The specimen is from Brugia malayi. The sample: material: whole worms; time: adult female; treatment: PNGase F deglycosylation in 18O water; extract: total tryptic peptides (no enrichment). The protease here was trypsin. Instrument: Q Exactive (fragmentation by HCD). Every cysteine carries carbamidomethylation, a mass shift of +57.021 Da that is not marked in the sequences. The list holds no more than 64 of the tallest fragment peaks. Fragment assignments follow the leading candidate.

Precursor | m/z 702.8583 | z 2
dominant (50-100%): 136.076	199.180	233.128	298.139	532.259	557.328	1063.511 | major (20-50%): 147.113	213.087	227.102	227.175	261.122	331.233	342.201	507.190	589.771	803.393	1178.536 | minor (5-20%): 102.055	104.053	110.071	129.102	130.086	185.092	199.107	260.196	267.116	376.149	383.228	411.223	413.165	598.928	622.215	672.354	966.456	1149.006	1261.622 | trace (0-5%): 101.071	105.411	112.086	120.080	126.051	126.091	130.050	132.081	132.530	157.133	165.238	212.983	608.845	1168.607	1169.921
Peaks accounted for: 147.113 [y1], 260.196 [y2], 331.233 [y3], 557.328 [y5], 672.354 [y6], 803.393 [y7], 966.456 [y8], 1063.511 [y9], 532.259 [y9²⁺], 1178.536 [y10], 589.771 [y10²⁺], 227.175 [b2], 342.201 [b3], 129.102 [y1-H2O], 130.086 [y1-NH3], 199.180 [a2], 185.092 [internal-DP-CO], 199.107 [internal-PE-CO], 213.087 [internal-DP], 227.102 [internal-PE], 233.128 [internal-PY-CO], 261.122 [internal-PY], 298.139 [internal-PEA], 376.149 [internal-DPY], 411.223 [internal-PEAI], 413.165 [internal-DPEA], 507.190 [internal-DPYM], 102.055 [immonium E], 104.053 [immonium M], 136.076 [immonium Y]
Sequence: ILDPYMDPEAIK
Match confidence: 99%
Competing matches: none in contention
Modifications: none
Formula: C64H101N13O20S
Theoretical neutral mass: 1403.7007 Da
Precursor mass error: +1.0 ppm
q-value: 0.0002
Protein: Bm5591 (bma-cdk-1.2, A0A0K0JJI5)
Location: 260-271
Precursor neutral mass: 1403.702 Da